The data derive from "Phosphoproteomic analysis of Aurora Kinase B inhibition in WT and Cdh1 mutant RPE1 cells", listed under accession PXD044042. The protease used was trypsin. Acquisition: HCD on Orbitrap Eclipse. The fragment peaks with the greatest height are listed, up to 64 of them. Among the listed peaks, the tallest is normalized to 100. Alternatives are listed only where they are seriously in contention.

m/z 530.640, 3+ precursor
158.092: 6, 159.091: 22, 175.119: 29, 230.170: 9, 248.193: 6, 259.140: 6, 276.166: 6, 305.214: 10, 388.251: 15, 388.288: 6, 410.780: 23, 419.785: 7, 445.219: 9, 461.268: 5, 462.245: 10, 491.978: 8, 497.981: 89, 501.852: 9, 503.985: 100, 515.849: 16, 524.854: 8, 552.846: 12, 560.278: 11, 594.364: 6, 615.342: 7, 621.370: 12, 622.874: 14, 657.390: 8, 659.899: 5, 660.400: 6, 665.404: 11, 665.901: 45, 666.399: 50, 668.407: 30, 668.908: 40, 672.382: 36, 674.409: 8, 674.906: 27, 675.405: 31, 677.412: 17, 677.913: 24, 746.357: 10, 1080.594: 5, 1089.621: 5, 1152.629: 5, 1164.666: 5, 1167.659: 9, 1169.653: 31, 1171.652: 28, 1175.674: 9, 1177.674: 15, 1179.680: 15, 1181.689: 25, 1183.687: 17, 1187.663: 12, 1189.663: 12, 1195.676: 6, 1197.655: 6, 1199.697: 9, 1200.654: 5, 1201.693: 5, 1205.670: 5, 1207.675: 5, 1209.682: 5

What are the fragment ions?
158.09 = y1-NH3; 159.09 = immonium W; 175.12 = y1; 259.14 = y2-NH3; 276.17 = y2; 305.21 = intact tag; 410.78 = b2-H3PO4²⁺; 445.22 = y3-NH3; 462.25 = y3; 497.98 = prec-H3PO4³⁺; 515.85 = b4-H3PO4²⁺; 552.85 = y6²⁺; 672.38 = y5

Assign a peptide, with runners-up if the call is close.
[+304.2071]-T[+79.9663]K[+304.2071]PIWTR
Certainty: 99%

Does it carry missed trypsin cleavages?
Zero missed sites.

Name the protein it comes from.
Heat shock protein HSP 90-alpha A2 (HSP90AA2P, Q14568), residues 292 to 298 (shared; other genes: 5).

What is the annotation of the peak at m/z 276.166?
m/z 276.166 corresponds to y2, i.e. the last 2 residues (TR), charge 1+.